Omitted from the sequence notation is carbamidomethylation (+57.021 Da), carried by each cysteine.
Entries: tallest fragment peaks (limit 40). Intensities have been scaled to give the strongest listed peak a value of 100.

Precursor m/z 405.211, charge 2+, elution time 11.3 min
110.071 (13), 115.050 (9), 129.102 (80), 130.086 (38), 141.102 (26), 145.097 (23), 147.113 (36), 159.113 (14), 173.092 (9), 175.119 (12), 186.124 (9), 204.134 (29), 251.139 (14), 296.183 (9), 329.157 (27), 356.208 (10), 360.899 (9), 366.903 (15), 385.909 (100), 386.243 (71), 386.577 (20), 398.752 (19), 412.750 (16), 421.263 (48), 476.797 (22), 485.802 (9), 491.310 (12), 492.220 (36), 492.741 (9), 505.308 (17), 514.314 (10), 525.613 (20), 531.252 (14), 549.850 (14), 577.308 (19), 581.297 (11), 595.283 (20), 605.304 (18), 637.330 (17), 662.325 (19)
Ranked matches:
1. TAGNTAFK (0.90)
Molecular formula: C35H56N10O12; Calculated mass: 808.4079 Da; Share of listed intensity explained: 22%; Bonds covered: 2 of 7; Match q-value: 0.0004; Protein match: Thioredoxin h (A0A0F7SHP2); Observed mass: 808.407 Da; Order not fixed by the main ion series: T1-A2, G3-F7
Labelled peaks:
129.102	y1-H2O
130.086	y1-NH3
145.097	a2
147.113	y1
173.092	b2
637.330	y6
Probably mixed in: RGDYLGK (2+), giving y2 204.134, b3 329.157, b4 492.220, b5 605.304, b6 662.325

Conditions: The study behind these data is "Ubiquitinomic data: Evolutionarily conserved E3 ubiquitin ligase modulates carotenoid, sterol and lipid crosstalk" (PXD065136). Organism: Phaffia rhodozyma. The sample: strain: CBS 6938; material: cells; time: 12 h culture; extract: K-ε-GG ubiquitin remnant peptide enrichment. Digestion: trypsin. The fragmentation method was HCD, and the measurements were made on Q Exactive HF-X.